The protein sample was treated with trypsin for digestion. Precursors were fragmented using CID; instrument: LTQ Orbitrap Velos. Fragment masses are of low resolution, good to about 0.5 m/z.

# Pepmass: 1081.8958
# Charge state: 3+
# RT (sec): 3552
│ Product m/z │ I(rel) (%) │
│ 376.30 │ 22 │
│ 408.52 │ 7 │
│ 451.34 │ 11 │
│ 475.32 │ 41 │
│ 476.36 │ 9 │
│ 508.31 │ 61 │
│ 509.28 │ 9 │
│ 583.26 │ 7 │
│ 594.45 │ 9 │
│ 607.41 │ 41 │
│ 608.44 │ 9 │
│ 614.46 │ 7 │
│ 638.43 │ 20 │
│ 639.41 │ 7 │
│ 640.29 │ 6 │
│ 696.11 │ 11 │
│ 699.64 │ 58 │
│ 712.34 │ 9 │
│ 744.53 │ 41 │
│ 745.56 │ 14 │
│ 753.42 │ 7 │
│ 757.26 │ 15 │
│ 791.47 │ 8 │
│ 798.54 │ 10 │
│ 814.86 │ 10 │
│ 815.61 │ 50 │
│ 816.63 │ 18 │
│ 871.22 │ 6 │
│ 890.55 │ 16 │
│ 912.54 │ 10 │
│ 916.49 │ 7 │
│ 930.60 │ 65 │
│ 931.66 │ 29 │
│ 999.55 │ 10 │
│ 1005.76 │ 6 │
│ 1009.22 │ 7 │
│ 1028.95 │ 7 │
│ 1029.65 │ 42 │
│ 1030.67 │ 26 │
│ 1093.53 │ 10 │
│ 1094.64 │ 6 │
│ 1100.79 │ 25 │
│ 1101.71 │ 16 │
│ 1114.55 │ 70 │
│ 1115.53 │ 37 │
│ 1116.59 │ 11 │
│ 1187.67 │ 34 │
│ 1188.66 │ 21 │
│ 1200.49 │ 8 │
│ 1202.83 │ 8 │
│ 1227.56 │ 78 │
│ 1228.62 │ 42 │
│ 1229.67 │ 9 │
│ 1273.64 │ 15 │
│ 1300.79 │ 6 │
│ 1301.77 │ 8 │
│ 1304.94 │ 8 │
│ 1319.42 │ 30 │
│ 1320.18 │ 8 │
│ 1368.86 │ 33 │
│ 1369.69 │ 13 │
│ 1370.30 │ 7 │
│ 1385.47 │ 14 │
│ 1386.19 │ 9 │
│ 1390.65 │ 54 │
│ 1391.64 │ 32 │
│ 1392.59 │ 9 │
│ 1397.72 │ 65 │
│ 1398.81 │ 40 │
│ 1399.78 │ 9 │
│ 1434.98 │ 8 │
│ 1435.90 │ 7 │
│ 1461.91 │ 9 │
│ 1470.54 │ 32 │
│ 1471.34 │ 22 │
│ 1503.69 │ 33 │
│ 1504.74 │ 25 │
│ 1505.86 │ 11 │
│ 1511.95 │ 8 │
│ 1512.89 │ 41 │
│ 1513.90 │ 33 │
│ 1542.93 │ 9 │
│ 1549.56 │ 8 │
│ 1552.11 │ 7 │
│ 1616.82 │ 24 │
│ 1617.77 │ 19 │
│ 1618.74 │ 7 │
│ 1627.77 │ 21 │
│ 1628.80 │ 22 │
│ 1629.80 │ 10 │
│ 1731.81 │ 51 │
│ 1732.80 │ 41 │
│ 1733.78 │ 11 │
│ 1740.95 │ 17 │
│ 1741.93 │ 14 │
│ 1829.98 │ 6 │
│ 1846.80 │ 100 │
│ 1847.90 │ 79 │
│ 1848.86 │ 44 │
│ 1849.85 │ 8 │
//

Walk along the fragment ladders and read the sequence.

The precursor is at m/z 1081.8958, its charge is 3+, and its neutral mass is 3242.666 Da.

y fragments, read from the C-terminus, starting with one water and one proton (19.018):
y1 451.34: +432.32 = K(+304.21)
y2 508.31: +56.97 = G
y3 607.41: +99.10 = V
y4 744.53: +137.12 = H
y5 815.61: +71.08 = A
y6 930.60: +114.99 = D
y7 1029.65: +99.05 = V
y8 1100.79: +71.14 = A
y9 1187.67: +86.88 = S
y10 1300.79: +113.12 = L/I
y11 1397.72: +96.93 = P
y12 1512.89: +115.17 = D
y13 1627.77: +114.88 = D
y14 1740.95: +113.18 = L/I
Mass difference, last y ion to MH+: 1502.72 = an unread stretch

b ions: N-terminus first, starting mass one proton (1.007):
b1 376.30: +375.29 = A with the terminal +304.21
b2 475.32: +99.02 = V
b3 638.43: +163.11 = Y
b? 999.55: +361.12 = an unread stretch
b? 1114.55: +115.00 = D
b? 1227.56: +113.01 = L/I
b? 1390.65: +163.09 = Y
b? 1503.69: +113.04 = L/I
b? 1616.82: +113.13 = L/I
b? 1731.81: +114.99 = D
b? 1846.80: +114.99 = D

From these steps alone: (+304.21)-AVY[361.12 Da]DLYLLDDPLSAVDAHVGK(+304.21). Each L may be isoleucine.

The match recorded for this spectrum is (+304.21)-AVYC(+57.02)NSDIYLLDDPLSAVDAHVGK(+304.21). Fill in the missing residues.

361.12 = C(+57.02)NS (calculated 361.106)
Calculated mass 3242.674 Da; observed 3242.666 Da.

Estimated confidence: confident
Ion assignments:
b1+ 376.30
y5++ 408.52
y1+ 451.34
b2+ 475.32
b2+ iso1 476.36
y2+ 508.31
y2+ iso1 509.28
y9++ 594.45
y3+ 607.41
y3+ iso1 608.44
b8++ 614.46
b3+ 638.43
b3+ iso1 639.41
y11++ 699.64
y4+ 744.53
y4+ iso1 745.56
y12++ 757.26
b4+ or y5-NH3+ 798.54
y13++ 814.86
y5+ 815.61
y5+ iso1 816.63
y14++ 871.22
b5+ or y6-H2O+ 912.54
y6+ 930.60
y6+ iso1 931.66
b6+ 999.55
y16++ 1009.22
b15++ 1028.95
y7+ 1029.65
y7+ iso1 1030.67
y8+ 1100.79
y8+ iso1 1101.71
b7+ 1114.55
b7+ iso1 1115.53
y9+ 1187.67
y9+ iso1 1188.66
b8+ 1227.56
b8+ iso1 1228.62
y10+ 1300.79
b21++ 1319.42
b22++ 1368.86
y22++ 1385.47
b9+ 1390.65
b9+ iso1 1391.64
y11+ 1397.72
y11+ iso1 1398.81
y23++ 1434.98
b10+ 1503.69
b10+ iso1 1504.74
y12+ 1512.89
y12+ iso1 1513.90
b11+ 1616.82
b11+ iso1 1617.77
y13+ 1627.77
y13+ iso1 1628.80
b12+ 1731.81
b12+ iso1 1732.80
y14+ 1740.95
y14+ iso1 1741.93
b13-NH3+ 1829.98
b13+ 1846.80
b13+ iso1 1847.90